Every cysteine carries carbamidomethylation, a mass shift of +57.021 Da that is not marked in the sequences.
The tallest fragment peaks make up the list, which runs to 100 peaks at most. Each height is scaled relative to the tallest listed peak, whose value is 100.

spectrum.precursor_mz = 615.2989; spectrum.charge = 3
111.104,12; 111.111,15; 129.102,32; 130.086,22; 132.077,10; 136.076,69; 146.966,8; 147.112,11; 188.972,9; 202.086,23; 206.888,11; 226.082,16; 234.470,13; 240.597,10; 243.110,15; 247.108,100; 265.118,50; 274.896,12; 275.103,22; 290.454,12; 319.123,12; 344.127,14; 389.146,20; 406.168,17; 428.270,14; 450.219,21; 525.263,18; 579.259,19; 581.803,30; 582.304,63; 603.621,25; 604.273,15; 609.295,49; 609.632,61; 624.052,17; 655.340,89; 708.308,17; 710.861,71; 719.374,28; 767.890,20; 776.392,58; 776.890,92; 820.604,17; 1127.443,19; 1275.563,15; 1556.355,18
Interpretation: EYNQFLRGKEESSEK (secure, 99%)
Calculated monoisotopic mass: 1842.8748 Da | Error: +0.0 ppm | Cleavages seen: 9 of 14 | Protein's organism: Homo sapiens | Measured neutral mass: 1842.875 Da | Order not fixed by the main ion series: E1-Y2, R7-K9, S12-E14
What each peak is: 147.112 [y1]; 450.219 [y4]; 579.259 [y5]; 708.308 [y6]; 525.263 [y9 2+]; 581.803 [y10 2+]; 655.340 [y11 2+]; 719.374 [y12 2+]; 776.392 [y13 2+]; 129.102 [y1-H2O]; 130.086 [y1-NH3]; 710.861 [y12-NH3 2+]; 275.103 [b2-H2O]; 389.146 [b3-H2O]; 265.118 [a2]; 609.295 [prec-H2O 3+]; 609.632 [prec-NH3 3+]; 243.110 [internal-NQ]; 136.076 [immonium Y]; 776.890 [y13 2+ 13C]

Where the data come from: The sample originates from Homo sapiens. The sample was digested using trypsin. These are HCD spectra.